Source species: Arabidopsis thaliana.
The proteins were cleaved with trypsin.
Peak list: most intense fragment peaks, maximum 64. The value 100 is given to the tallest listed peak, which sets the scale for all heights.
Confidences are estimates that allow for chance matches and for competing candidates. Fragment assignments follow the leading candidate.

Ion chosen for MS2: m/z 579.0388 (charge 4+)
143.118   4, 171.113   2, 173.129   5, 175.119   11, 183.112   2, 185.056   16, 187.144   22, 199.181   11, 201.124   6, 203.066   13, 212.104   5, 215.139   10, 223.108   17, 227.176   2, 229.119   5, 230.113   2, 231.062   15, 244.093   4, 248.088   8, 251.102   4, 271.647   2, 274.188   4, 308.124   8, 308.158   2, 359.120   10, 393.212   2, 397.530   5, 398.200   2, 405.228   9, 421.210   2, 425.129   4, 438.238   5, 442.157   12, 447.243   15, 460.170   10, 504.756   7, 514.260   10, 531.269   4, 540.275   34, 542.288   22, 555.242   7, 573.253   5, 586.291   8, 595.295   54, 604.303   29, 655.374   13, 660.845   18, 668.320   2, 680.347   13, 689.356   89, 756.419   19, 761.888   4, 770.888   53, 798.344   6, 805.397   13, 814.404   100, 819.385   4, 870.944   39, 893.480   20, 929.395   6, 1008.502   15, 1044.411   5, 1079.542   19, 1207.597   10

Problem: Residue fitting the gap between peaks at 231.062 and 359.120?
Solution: The interval measures 128.058 and matches glutamine (Q), residue mass 128.059.

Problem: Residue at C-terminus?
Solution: Arginine, symbol R.

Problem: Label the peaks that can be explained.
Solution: y1 +R at 175.119 | y2 +V at 274.188 | y3 +M at 405.228 | y4 +H at 542.288 | y4++ at 271.647 | y5 +I at 655.374 | y6 +T at 756.419 | y7 +H at 893.480 | y7++ at 447.243 | y8 +D at 1008.502 | y8++ at 504.756 | y9 +A at 1079.542 | y9++ at 540.275 | y10 +Q at 1207.597 | y10++ at 604.303 | y11++ +L at 660.845 | y12++ +G at 689.356 | y13++ +Y at 770.888 | y13+++ at 514.260 | y14++ +S at 814.404 | y15++ +L at 870.944 | b2 +DD at 231.062 | b3 +Q at 359.120 | b4 +T at 460.170 | b5 +L at 573.253 | y7-H2O++ at 438.238 | y9-H2O++ at 531.269 | y10-H2O++ at 595.295 | y12-H2O++ at 680.347 | y13-H2O++ at 761.888 | y14-H2O++ at 805.397 | b4-H2O at 442.157 | b5-H2O at 555.242 | b6-H2O at 668.320 | a2 at 203.066 | int(GL-CO) at 143.118 | int(GL) at 171.113 | int(LS-CO) at 173.129 | int(LS-H2O) at 183.112 | int(TL-CO) at 187.144 | int(LL-CO) at 199.181 | int(LS) at 201.124 | int(QT-H2O) at 212.104 | int(TL) at 215.139 | int(SY-CO) at 223.108 | int(LL) at 227.176 | int(QT) at 230.113 | int(DQ) at 244.093 | int(SY) at 251.102 | int(SYG) at 308.124 | int(LSYG) at 421.210

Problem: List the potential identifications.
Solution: DDQTLLSYGLQADHTIHMVR, almost certain